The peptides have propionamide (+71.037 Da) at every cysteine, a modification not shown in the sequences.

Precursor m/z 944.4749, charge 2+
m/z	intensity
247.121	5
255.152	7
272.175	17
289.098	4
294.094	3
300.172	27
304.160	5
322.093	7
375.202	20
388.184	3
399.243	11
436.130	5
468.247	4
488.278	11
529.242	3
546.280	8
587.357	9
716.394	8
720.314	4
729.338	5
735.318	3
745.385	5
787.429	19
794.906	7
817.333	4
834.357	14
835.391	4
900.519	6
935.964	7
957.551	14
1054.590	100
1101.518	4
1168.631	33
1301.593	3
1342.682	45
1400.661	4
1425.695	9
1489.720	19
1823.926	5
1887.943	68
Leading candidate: WLVM[Oxidation]CNPGLAEVIAER
P(correct): 99%
Modifications: oxidation on M4
Chemical formula: C83H134N22O24S2
Monoisotopic mass: 1886.9383 Da
Bonds covered: 13 of 15
Measured neutral mass: 1886.935 Da
Fragment ions:
m/z 1054.590: y10
m/z 1887.943: parent
m/z 1342.682: y12
m/z 1168.631: y11
m/z 300.172: b2
m/z 375.202: y3
m/z 1489.720: y13
m/z 787.429: y7
m/z 272.175: a2
m/z 834.357: b6
m/z 957.551: y9
m/z 399.243: b3
m/z 488.278: y4
m/z 587.357: y5
m/z 716.394: y6
m/z 546.280: b4
m/z 935.964: parent-NH3++
m/z 794.906: y14++
m/z 900.519: y8
m/z 304.160: y2
m/z 436.130: int. M[Oxidation]CN
m/z 289.098: int. CN
m/z 1101.518: b9
m/z 1400.661: b12
m/z 817.333: b6-NH3
m/z 468.247: int. PGLAE
m/z 720.314: b5
m/z 1301.593: b11

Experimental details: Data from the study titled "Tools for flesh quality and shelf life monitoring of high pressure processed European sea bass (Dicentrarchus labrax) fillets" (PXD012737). The sample analysed here came from Dicentrarchus labrax. Conditions of this sample: run type: pooled QC. The protein sample was treated with trypsin for digestion. Data acquired on TripleTOF 5600.